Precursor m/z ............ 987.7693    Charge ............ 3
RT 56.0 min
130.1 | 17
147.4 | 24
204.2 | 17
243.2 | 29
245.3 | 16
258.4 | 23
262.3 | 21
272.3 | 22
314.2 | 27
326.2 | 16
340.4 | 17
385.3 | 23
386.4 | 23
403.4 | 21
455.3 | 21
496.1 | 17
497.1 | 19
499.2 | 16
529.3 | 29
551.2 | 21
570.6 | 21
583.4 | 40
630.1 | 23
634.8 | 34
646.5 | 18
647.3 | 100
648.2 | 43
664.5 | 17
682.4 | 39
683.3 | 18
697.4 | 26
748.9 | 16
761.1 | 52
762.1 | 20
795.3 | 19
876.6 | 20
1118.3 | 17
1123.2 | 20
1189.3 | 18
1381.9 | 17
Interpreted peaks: {"y1 +K": 147.4, "y3 +QQ": 403.4, "y5 +PM[Oxidation]": 647.3, "y6 +N": 761.1, "y7 +D": 876.6, "b7": 682.4, "b8 +L": 795.3, "b10++ +GG": 455.3, "b12++ +TE": 570.6, "b13++ +E": 634.8, "b14 +L": 1381.9, "y1-NH3": 130.1, "y3-H2O": 385.3, "y3-NH3": 386.4, "y5 iso1": 648.2, "b7 iso1": 683.3, "y6 iso1": 762.1}
Best match: ASHLGSELGGTEELC[Carbamidomethyl]C[Carbamidomethyl]AAELDNPM[Oxidation]QQK
Reliability: near certain, 99%
Calculated monoisotopic mass: 2960.2950 Da | Mass error: -3.0 ppm | Share of listed intensity explained: 51% | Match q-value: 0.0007 | From protein: Phospholipid transfer protein C2CD2L (C2cd2l, Q80X80) | Stretches of unproven order: A1-E7, T11-E12, C15-L20, P23-M24

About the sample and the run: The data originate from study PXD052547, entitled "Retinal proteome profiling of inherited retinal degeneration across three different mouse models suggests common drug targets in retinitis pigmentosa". The analysed material came from Mus musculus. Proteins were proteolysed with trypsin. For these measurements the instrument was Orbitrap Fusion Lumos and fragmentation was done by HCD. The fragment scans are low resolution (about ±0.5 m/z).